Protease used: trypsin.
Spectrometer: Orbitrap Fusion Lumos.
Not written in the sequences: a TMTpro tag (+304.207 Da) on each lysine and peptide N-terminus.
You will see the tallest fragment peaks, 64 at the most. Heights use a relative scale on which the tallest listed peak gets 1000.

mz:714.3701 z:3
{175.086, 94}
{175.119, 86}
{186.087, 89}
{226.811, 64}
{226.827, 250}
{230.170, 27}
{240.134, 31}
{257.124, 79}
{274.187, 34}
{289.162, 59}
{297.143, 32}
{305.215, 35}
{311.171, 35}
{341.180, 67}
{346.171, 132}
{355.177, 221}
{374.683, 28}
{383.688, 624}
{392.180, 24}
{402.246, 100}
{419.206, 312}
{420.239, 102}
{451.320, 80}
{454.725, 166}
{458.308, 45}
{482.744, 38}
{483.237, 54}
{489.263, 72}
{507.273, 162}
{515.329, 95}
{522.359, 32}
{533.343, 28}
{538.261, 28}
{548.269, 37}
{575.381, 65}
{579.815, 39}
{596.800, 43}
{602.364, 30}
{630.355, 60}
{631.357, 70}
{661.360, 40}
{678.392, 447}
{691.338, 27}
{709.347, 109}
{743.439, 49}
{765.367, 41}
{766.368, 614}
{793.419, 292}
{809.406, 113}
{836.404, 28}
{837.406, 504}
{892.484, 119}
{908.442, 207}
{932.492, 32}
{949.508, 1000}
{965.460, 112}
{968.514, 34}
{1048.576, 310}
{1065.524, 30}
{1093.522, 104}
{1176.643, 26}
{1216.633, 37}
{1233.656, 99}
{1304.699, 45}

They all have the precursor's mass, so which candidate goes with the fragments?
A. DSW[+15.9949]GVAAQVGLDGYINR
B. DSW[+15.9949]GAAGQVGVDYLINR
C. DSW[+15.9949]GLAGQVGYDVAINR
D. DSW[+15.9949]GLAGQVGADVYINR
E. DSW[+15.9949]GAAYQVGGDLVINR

Option B, DSW[+15.9949]GAAGQVGVDYLINR.

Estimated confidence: 0.90
Fragment matches: y8 (949.508); b4 (766.368); b5 (837.406); y5 (678.392); y9 (1048.576); y6 (793.419); b6 (908.442); b2 (507.273); y7 (892.484); y15-NH3^2 (809.406); b7 (965.460); b3 (709.347); b8 (1093.522); b1 (420.239); y3 (402.246); y11 (1233.656); y4 (515.329); int. GQ (186.087); y1 (175.119); int. AGQ (257.124); b2-H2O (489.263); y2 (289.162); y12 (1304.699); y5-NH3 (661.360); y10-H2O^2 (579.815); y11-NH3 (1216.633); tag ion (305.215); a8 (1065.524); b3-H2O (691.338); y10 (1176.643); int. DYL (392.180)